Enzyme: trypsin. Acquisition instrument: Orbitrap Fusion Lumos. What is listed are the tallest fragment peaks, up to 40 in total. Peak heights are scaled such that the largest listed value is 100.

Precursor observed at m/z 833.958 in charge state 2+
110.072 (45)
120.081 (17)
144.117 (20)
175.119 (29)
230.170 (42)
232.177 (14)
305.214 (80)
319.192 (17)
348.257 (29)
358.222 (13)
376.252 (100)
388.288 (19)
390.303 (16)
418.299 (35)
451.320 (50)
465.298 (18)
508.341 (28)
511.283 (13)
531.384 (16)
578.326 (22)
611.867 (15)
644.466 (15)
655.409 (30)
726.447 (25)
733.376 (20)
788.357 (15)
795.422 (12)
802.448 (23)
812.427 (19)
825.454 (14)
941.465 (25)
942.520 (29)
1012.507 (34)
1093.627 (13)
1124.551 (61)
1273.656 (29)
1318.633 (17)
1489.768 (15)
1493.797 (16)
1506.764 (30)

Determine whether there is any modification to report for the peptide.
Yes, the peptide carries a TMTpro tag on the N-terminus, oxidation on W2 and a TMTpro tag on K9.

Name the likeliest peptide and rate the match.
(tmtpro)-AW(ox)FSEAFGK(tmtpro) (prob. 0.90)

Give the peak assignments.
451.320 [y1 +K(tmtpro)]; 508.341 [y2 +G]; 655.409 [y3 +F]; 726.447 [y4 +A]; 942.520 [y6 +SE]; 376.252 [b1 +(tmtpro)-A]; 578.326 [b2 +W(ox)]; 812.427 [b4 +FS]; 941.465 [b5 +E]; 1012.507 [b6 +A]; 1273.656 [y8-H2O]; 348.257 [a1]; 120.081 [Imm-F]; 305.214 [cleaved tag]

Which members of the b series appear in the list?
b1, b2, b4, b5 and b6.